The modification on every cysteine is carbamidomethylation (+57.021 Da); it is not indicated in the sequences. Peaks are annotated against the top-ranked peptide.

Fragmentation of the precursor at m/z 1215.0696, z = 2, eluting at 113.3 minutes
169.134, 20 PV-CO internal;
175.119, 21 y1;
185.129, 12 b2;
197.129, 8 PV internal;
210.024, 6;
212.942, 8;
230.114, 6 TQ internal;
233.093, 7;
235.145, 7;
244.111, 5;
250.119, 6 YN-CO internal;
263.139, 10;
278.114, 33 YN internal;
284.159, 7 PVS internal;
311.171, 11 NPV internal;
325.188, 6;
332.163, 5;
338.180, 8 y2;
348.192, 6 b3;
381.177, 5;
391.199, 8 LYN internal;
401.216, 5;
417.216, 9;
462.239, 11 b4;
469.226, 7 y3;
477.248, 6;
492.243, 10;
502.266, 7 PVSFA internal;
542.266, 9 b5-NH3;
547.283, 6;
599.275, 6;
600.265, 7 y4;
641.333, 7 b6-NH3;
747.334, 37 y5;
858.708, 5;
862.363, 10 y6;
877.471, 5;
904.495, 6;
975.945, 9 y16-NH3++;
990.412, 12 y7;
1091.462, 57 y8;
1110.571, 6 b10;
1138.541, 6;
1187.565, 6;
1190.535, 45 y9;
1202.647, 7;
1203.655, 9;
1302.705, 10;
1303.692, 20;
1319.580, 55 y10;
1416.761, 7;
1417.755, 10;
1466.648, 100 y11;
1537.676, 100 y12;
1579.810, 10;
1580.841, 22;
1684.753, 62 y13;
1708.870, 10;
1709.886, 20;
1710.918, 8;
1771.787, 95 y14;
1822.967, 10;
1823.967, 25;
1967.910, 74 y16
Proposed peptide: ALYNPVSFAFEVTQDFMMYR
Confidence: very high
Competing matches: none close
Calculated monoisotopic mass: 2428.1232 Da
Error: +0.6 ppm
Share of listed intensity explained: 74%
Bonds covered: 17 of 19
Protein's organism: Homo sapiens
Residues the ladder does not order: A1-L2, P5-V6

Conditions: Species sampled: Homo sapiens. Sample conditions: material: lung tissue; clinical group: lung adenocarcinoma tumor; method: nanoLC-MS/MS, Q Exactive Plus, data-dependent, label-free. Method used for fragmentation: HCD.